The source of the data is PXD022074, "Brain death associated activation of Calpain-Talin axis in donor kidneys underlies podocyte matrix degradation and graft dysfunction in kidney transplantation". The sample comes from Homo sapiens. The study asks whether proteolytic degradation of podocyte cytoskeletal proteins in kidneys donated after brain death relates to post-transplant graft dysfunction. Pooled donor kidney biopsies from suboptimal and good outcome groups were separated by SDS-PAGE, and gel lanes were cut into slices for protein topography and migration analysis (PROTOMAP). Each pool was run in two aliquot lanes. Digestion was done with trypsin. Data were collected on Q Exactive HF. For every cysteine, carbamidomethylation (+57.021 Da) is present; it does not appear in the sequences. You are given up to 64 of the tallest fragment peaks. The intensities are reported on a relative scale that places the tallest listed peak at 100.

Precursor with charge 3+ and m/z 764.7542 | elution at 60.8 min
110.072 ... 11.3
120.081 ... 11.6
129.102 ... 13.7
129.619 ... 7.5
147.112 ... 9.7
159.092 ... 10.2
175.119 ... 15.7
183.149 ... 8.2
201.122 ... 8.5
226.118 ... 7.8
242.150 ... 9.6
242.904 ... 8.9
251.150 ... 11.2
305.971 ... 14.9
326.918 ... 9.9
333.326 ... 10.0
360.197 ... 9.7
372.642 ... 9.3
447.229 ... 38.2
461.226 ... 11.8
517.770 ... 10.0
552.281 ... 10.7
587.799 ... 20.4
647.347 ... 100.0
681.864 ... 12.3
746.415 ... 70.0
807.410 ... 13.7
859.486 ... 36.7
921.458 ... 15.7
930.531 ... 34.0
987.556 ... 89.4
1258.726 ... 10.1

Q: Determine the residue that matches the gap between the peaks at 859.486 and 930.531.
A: The residue mass of alanine (A) is 71.037, which matches the gap of 71.045.

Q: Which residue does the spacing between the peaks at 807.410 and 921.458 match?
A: Gap: 114.048 | Match: asparagine (N) | Residue mass: 114.043

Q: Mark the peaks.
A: {"175.119": "y_1 +R", "360.197": "y_3 +NA", "447.229": "y_4 +S", "647.347": "y_6 +SL", "746.415": "y_7 +V", "859.486": "y_8 +L", "930.531": "y_9 +A", "987.556": "y_10 +G", "1258.726": "y_13 +SAL", "251.150": "b_2 +LH", "807.410": "b_9", "921.458": "b_10 +N", "461.226": "b_10(2+)", "517.770": "b_11(2+) +L", "681.864": "b_15(2+)", "552.281": "b_12-18(2+)", "587.799": "b_13-18(2+)", "201.122": "internal-LS", "242.150": "internal-ALG", "110.072": "H immonium"}

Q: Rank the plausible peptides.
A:
1. LHGSVGGAQNLSALGALVSLSNAR - 99%

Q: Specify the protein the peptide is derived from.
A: Proline-, glutamic acid- and leucine-rich protein 1 (PELP1, Q8IZL8), residues 75 to 98.

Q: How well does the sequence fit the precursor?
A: Theoretical m/z = 764.7521, thus error = +2.7 ppm.

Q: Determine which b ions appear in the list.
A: b2, b9, b10, b11 and b15.

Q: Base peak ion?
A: It is y_6 at m/z 647.347: the last 6 residues (SLSNAR), charge 1+.